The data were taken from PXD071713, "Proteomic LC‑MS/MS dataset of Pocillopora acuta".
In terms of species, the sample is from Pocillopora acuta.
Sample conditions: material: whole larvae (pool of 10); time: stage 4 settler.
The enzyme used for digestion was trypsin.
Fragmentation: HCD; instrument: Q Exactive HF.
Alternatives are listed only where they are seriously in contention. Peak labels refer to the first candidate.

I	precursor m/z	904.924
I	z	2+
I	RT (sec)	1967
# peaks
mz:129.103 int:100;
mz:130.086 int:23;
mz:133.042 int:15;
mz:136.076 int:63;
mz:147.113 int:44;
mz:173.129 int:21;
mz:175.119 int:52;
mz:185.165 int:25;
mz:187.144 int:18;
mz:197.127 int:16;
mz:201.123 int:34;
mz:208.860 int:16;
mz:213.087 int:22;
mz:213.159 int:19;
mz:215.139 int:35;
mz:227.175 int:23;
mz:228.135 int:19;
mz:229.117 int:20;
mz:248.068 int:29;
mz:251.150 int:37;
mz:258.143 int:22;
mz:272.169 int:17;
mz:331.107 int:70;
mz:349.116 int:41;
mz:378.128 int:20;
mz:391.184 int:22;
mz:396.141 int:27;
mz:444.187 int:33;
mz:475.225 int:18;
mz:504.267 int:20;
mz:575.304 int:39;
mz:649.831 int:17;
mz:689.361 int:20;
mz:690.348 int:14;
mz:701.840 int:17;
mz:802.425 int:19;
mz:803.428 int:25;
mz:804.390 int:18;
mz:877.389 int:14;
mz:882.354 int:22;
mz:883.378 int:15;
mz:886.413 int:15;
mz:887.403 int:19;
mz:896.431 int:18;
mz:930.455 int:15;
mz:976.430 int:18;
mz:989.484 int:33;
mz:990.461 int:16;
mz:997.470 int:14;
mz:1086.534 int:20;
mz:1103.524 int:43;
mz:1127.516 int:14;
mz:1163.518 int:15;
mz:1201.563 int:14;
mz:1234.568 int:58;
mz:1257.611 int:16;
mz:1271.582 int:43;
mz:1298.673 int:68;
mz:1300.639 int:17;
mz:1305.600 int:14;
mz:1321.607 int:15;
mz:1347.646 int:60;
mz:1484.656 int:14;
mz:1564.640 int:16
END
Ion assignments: y1-H2O 129.103, y1-NH3 130.086, a1 133.042, y1 147.113, b2 248.068, y2-H2O 258.143, b3-H2O 331.107, b3 349.116, y3 391.184, b4-H2O 444.187, y4 504.267, y5 575.304, y7 803.428, b8 877.389, y9 989.484, y10 1103.524, b11 1234.568, b12 1305.600, y12 1347.646
Best candidate: C[Carbamidomethyl]STILMNGEEVALDEK (prob. 0.99)
Modifications: carbamidomethylation on C1
Formula: C74H125N19O29S2
Monoisotopic mass: 1807.8332 Da
Protein match: Sodium/potassium-transporting ATPase subunit alpha (PMEA_00024700, A0AAU9XMG9)
Position in protein: 546-561
Order taken from the database: C1-S2, L5-M6, E10-V11, D14-E15